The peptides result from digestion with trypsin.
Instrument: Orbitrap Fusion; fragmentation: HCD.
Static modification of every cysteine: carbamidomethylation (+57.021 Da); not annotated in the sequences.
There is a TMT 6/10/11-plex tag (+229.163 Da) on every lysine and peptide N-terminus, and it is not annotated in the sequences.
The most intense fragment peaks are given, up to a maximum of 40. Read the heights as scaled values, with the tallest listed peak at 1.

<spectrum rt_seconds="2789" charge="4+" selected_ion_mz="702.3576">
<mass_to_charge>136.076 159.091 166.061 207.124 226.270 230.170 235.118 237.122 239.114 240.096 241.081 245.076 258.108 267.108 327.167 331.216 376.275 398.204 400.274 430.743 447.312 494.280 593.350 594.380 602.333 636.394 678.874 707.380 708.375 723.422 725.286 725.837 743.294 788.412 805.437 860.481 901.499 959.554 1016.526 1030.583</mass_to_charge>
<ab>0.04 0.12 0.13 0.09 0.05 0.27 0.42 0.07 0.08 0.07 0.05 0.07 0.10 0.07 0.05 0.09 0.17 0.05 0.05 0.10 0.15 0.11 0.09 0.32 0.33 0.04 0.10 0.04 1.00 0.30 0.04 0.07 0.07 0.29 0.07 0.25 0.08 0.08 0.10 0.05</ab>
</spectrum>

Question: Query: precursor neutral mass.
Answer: M = (m/z − 1.00728) × 4 = 2805.401 Da.

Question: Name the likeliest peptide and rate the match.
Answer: TYVDPHTYEDPTQAVHEFAK
Probability correct: 99%

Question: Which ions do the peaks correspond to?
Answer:
708.38  b4
235.12  PH internal
594.38  y3
723.42  y4
230.17  tag ion
860.48  y5
376.28  y1
447.31  y2
494.28  b2
678.87  y10^2
430.74  y5^2
207.12  PH-CO internal
331.22  b1
593.35  b3
239.11  HT internal
959.55  y6
245.08  ED internal
743.29  PHTYED internal
725.84  b10^2
267.11  HE internal
1030.58  y7
398.20  PTQA internal
327.17  PTQ internal
136.08  imm. Y